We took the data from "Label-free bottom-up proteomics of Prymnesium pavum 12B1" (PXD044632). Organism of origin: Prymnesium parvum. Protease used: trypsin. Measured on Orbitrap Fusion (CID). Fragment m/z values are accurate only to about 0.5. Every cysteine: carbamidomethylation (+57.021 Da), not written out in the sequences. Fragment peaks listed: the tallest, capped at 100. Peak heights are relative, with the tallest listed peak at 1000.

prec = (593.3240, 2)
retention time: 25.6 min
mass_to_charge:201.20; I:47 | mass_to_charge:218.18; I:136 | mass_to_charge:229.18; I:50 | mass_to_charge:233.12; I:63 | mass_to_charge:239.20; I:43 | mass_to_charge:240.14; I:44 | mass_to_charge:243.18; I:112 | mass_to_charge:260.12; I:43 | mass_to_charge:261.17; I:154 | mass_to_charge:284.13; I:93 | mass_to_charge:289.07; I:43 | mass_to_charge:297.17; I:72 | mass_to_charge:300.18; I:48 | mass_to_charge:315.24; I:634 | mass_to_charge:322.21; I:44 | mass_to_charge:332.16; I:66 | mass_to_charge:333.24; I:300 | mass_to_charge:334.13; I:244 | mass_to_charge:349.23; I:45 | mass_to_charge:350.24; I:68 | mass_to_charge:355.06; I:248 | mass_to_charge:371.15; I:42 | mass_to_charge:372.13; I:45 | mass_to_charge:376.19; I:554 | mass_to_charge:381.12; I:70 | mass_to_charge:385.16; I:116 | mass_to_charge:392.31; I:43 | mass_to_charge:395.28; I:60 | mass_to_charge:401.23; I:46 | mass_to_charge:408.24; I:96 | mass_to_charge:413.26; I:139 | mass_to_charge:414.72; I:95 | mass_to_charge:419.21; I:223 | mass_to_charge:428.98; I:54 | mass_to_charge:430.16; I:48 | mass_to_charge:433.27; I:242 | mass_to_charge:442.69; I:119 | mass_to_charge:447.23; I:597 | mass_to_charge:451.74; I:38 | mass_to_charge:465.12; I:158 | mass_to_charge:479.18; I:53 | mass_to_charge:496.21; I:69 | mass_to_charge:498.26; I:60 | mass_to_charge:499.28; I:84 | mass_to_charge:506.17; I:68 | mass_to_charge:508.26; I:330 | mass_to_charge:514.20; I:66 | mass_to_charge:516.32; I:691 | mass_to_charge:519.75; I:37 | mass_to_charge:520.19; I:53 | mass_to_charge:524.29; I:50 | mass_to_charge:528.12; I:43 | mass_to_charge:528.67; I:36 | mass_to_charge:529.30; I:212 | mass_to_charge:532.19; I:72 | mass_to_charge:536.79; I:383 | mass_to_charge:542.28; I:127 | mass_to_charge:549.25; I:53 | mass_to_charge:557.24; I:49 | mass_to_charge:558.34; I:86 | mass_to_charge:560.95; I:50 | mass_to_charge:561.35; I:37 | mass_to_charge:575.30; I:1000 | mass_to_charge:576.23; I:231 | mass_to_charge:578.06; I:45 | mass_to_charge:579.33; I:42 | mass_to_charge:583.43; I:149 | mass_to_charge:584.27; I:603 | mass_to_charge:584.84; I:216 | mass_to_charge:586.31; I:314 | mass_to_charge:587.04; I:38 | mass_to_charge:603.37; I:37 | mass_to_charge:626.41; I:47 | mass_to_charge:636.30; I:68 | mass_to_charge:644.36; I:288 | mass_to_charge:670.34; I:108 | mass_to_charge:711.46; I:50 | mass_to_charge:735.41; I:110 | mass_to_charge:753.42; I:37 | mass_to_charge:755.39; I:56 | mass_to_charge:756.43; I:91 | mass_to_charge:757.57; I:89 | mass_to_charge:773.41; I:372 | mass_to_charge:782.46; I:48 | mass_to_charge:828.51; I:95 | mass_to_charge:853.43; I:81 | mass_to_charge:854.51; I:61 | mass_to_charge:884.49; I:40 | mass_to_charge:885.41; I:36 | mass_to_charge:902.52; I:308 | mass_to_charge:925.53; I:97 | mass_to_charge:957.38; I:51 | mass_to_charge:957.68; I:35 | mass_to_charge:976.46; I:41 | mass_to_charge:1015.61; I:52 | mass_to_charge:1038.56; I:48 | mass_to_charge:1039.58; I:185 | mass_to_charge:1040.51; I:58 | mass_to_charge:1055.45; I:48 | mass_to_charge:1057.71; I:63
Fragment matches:
261.17 y(2) +NK
332.16 y(3) +A
419.21 y(4) +S
516.32 y(5) +P
644.36 y(6) +K
773.41 y(7) +E
902.52 y(8) +E
1015.61 y(9) +L
508.26 y(9)^2
536.79 y(10)^2 +G
284.13 b(3) +LGL
413.26 b(4) +E
542.28 b(5) +E
670.34 b(6) +K
854.51 b(8) +PS
925.53 b(9) +A
1039.58 b(10) +N
243.18 y(2)-H2O
401.23 y(4)-H2O
498.26 y(5)-H2O
626.41 y(6)-H2O
755.39 y(7)-H2O
756.43 y(7)-NH3
884.49 y(8)-H2O
395.28 b(4)-H2O
524.29 b(5)-H2O
499.28 y(5)-NH3 or y(9)-H2O^2
584.27 prec-H2O^2
1040.51 b(10)+i
Possible identities:
1. LGLEEKPSANK [99%]
Modified residues: none
Calculated monoisotopic mass: 1184.6401 Da
Precursor mass error: -5.6 ppm
Share of listed intensity explained: 37%
Cleavages seen: 10 of 10
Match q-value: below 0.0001
Species: Prymnesium parvum
Neutral mass: 1184.633 Da
Order not shown by the fragments: none